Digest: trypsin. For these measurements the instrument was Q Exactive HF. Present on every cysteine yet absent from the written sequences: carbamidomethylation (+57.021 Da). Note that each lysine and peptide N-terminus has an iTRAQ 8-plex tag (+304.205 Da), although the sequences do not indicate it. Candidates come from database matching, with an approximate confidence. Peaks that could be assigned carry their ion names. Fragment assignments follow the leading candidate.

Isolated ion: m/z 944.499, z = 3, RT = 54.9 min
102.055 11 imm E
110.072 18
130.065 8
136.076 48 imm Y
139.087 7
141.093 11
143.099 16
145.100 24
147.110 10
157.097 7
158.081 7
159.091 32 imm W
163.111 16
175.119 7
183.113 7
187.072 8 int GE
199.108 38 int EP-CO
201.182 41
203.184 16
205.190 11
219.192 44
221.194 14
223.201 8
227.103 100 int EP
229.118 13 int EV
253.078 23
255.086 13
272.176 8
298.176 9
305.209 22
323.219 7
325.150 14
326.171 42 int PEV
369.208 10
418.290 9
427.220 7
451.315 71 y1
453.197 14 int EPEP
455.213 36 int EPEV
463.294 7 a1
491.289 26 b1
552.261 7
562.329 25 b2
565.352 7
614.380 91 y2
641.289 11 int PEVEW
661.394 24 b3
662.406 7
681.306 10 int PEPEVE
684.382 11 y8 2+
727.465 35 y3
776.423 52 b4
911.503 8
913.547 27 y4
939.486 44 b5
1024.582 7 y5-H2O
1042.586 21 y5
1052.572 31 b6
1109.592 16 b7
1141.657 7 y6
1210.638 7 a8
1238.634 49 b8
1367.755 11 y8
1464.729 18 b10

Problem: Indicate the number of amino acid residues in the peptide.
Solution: 18 residues in total.

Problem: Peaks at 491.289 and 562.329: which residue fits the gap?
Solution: A residue mass of 71.037, that of alanine (A), matches the observed gap of 71.040.

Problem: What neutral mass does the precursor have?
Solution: 2830.475 Da, from (m/z − 1.00728) × 3.

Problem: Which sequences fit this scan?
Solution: WAVDYIGEPEPEVEWIYK - firm, 99%

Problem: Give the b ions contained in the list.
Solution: b1, b2, b3, b4, b5, b6, b7, b8 and b10.

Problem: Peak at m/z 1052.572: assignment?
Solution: m/z 1052.572 represents b6, namely the first 6 residues (WAVDYI), charge 1+.